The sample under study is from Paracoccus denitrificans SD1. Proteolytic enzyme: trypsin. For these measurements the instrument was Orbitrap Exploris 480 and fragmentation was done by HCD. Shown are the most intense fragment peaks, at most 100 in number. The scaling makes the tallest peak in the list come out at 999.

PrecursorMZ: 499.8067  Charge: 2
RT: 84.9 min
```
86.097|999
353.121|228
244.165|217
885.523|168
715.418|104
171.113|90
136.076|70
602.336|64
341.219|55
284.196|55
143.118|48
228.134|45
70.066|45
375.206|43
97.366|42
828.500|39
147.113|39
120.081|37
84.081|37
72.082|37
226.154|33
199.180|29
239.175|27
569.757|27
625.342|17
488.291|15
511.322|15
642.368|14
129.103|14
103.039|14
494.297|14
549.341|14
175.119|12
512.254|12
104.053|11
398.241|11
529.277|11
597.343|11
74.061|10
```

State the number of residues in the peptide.
It contains 9 residues.

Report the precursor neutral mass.
Applying (m/z − 1.00728) × 2 yields 997.599 Da.

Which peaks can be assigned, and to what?
147.11 = y1 | 244.17 = y2 | 375.21 = y3 | 488.29 = y4 | 602.34 = y5 | 715.42 = y6 | 828.50 = y7 | 885.52 = y8 | 171.11 = b2 | 284.20 = b3 | 511.32 = b5 | 129.10 = y1-H2O | 226.15 = y2-H2O | 494.30 = b5-NH3 | 143.12 = a2 | 228.13 = int. LN | 341.22 = int. LLN | 398.24 = int. GLLN | 70.07 = imm(P) | 84.08 = imm(K-NH3) | 86.10 = imm(L/I) | 104.05 = imm(M)

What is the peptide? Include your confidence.
IGLLNLMPK
P(correct): 99%

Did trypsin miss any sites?
No missed sites.